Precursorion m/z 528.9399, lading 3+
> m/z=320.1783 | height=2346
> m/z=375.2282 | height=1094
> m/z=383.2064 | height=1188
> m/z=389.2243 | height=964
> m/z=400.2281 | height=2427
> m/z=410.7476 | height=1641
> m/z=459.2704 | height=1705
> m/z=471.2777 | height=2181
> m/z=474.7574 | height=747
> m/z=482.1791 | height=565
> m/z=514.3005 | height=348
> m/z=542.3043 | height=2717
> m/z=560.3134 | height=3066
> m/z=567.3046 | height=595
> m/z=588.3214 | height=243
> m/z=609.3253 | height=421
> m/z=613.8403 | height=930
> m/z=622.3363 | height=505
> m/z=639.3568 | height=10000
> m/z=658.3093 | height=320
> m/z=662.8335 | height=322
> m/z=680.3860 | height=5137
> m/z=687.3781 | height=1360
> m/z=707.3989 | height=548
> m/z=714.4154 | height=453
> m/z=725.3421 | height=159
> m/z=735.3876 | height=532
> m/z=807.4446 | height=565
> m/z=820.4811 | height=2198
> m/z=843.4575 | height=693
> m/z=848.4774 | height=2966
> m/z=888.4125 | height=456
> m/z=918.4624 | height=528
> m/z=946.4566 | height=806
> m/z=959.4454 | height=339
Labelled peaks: 400.2281 = y4, 542.3043 = y6, 639.3568 = y7, 320.1783 = y7++, 807.4446 = y9, 662.8335 = y13++, 946.4566 = b8, 383.2064 = y4-NH3, 622.3363 = y7-NH3, 613.8403 = y13-H3PO4++, 687.3781 = y14-H3PO4++, 680.3860 = b6-H3PO4, 389.2243 = b7-H3PO4++, 848.4774 = b8-H3PO4, 918.4624 = a8
ID: LFRPPS(ph)PAPAAPGAR - 99%
Intensity explained: 64%
Backbone bonds with an ion: 5 of 14
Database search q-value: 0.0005
Neutral mass: 1583.798 Da
Stretches of unproven order: L1-F2, R3-S6, P7-A8, P12-R15

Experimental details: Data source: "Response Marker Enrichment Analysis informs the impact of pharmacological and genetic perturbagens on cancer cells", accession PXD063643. The sample was taken from Homo sapiens. Recorded for this sample: strain: P31/FUJ; material: acute myeloid leukaemia cell line cells; health: acute myeloid leukaemia; extract: phosphopeptide enrichment (TiO2). Enzyme used for proteolysis: trypsin. Acquired on Q Exactive.